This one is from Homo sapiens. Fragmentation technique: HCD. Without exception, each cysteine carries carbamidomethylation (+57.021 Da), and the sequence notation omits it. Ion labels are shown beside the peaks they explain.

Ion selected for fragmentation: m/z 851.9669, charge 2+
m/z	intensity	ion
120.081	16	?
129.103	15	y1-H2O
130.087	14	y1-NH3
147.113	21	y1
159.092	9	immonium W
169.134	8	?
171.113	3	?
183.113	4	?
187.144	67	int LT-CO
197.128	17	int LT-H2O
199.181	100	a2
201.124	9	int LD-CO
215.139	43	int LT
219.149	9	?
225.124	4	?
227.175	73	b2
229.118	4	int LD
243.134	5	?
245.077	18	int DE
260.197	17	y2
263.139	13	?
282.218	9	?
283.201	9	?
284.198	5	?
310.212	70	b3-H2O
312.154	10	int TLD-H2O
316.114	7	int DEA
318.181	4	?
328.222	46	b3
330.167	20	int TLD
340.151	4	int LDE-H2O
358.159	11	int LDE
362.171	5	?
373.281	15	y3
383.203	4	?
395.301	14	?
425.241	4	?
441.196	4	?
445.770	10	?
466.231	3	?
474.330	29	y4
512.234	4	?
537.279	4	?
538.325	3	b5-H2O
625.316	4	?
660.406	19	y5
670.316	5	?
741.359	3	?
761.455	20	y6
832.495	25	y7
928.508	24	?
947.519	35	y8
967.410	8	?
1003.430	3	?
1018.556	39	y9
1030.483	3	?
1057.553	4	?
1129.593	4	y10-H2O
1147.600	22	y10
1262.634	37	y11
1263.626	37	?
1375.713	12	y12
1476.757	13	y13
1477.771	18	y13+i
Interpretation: LLTLDEADATWTLIK - 0.99
Elemental formula: C78H127N17O25; Monoisotopic mass: 1701.9189 Da; Bonds covered: 13 of 14; Source protein: Uncharacterized protein C11orf42 (C11orf42, Q8N5U0); Species: Homo sapiens; Stretches of unproven order: none